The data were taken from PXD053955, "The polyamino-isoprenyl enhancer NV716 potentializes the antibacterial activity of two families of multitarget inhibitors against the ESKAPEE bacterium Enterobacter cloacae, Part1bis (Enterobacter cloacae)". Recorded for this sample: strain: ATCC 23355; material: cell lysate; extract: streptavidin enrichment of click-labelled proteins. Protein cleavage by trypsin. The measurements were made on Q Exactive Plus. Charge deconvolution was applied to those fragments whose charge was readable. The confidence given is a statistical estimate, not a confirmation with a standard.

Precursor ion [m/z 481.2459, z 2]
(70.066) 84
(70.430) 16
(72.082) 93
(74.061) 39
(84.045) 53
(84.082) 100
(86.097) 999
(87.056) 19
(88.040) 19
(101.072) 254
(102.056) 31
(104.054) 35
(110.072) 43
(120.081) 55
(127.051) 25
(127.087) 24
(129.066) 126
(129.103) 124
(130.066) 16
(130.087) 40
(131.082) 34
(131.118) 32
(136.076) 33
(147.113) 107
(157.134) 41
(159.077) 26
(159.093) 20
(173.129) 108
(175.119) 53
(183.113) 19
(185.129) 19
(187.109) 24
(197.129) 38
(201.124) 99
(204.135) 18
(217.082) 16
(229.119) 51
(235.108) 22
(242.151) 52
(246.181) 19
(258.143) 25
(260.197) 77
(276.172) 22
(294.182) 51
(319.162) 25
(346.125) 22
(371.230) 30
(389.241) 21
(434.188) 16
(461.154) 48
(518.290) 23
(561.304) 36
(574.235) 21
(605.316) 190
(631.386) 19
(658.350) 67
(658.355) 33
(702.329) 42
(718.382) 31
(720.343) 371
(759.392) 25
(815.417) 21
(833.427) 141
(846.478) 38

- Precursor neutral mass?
  Evaluating 2 × (m/z − 1.00728) gives 960.477 Da.

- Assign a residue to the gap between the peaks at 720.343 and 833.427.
  Here the gap is 113.084, a match for leucine or isoleucine (L/I) with its residue mass of 113.084.

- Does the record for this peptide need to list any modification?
  No, none.

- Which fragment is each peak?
  147.113	y1 +K
260.197	y2 +L
389.241	y3 +E
605.316	y5 +SE
720.343	y6 +D
833.427	y7 +L
129.066	b2 +GA
242.151	b3 +L
129.103	y1-H2O
130.087	y1-NH3
371.230	y3-H2O
702.329	y6-H2O
815.417	y7-H2O
101.072	a2
157.134	internal AL-CO
185.129	internal AL
201.124	internal LD-CO
217.082	internal SE
229.119	internal LD
346.125	internal SEE
461.154	internal DSEE
84.045	imm. E-H2O
84.082	imm. K-NH3
86.097	imm. L/I
88.040	imm. D
102.056	imm. E

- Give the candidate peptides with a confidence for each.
  GALDSEELK - very strong

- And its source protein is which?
  D-3-phosphoglycerate dehydrogenase (serA, A0A7H8UEJ3), residues 40 to 48.

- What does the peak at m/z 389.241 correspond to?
  The peak at m/z 389.241 comes from y3, that is, the last 3 residues (ELK), charge 1+.

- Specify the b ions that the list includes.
  b2 and b3.